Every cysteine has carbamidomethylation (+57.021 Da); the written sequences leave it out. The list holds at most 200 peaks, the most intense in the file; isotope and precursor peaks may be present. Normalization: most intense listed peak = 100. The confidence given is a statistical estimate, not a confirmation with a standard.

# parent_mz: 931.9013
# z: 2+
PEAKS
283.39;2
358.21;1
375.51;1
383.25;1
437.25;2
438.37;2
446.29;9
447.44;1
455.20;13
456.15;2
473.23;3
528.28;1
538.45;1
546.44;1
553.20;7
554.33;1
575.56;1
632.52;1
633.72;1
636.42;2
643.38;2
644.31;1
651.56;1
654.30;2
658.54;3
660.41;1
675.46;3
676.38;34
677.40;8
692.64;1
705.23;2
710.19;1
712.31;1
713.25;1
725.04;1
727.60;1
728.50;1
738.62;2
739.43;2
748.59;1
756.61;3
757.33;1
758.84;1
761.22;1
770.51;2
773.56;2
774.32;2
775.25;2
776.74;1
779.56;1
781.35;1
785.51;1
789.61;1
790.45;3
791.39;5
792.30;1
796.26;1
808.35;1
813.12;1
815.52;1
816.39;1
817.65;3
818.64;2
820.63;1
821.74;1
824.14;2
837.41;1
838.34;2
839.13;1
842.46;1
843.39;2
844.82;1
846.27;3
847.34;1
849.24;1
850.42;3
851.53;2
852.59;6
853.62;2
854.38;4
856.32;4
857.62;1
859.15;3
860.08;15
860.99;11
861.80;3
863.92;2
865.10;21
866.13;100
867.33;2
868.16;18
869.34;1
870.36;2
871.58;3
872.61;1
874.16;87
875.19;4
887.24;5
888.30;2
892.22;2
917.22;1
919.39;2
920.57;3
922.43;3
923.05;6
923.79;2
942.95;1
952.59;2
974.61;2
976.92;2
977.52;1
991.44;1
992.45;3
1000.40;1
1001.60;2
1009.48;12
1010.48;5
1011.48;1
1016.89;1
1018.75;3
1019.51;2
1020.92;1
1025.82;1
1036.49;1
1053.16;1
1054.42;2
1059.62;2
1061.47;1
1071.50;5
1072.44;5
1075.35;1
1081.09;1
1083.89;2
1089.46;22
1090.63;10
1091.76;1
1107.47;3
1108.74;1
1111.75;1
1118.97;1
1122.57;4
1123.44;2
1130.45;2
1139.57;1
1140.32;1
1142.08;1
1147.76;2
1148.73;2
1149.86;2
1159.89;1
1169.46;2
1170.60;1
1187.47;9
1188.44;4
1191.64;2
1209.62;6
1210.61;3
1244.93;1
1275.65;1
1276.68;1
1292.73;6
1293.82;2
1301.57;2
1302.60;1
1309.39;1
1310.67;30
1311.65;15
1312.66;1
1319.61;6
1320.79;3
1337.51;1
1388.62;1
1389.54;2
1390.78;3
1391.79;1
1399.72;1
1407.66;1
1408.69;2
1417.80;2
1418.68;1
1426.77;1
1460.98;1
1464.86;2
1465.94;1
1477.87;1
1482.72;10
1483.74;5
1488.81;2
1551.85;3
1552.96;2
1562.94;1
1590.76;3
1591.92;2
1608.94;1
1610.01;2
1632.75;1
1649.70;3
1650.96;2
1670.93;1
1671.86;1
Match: RGS[Phospho]GDTSISMDTEASIR - very strong
Chemical formula: C69H120N23O33PS; Theoretical neutral mass: 1861.7877 Da; Share of listed intensity explained: 36%; Backbone bonds with an ion: 10 of 16; Source protein: Leucine-rich repeat flightless-interacting protein 1 (Lrrfip1, Q3UZ39); Position in protein: 86-102
Fragment matches:
y6 676.38
y12 1310.67
b11-H3PO4 1089.46
y12 M+1 1311.65
b5-H3PO4 455.20
y9 1009.48
y14 1482.72
b11-H3PO4 M+1 1090.63
b11 1187.47
y4 446.29
y6 M+1 677.40
b5 553.20
prec-H2O 2+ 923.05
y12-H2O 1292.73
b13-H3PO4 1319.61
y11 1209.62
y14 M+1 1483.74
y9 M+1 1010.48
b10 1072.44
y7 791.39
y10 1122.57
b11 M+1 1188.44
b8 854.38
y8 922.43
b13-H3PO4 M+1 1320.79
y11 M+1 1210.61
y15 1649.70
y15-H3PO4 1551.85
b16-H3PO4 1590.76
y9-NH3 992.45
b7-H3PO4 643.38
b5-H3PO4 M+1 456.15
y7-NH3 774.32
y12-H2O M+1 1293.82
y13-NH3 1408.69
b10-H2O 1054.42
b9-H3PO4 843.39
y10 M+1 1123.44
b16-H3PO4 M+1 1591.92
y15-H3PO4 M+1 1552.96
y7 M+1 792.30
y4 M+1 447.44
b7-H3PO4 M+1 644.31
b5 M+1 554.33

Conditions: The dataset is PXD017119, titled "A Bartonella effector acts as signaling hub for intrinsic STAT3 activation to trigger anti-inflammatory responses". Organism of origin: Mus musculus. The sample: strain: JAWS II; extract: TiO2 phosphopeptide enrichment. Spectra were acquired on LTQ Orbitrap Elite. Fragments were measured at unit resolution, so match them within 0.5 m/z.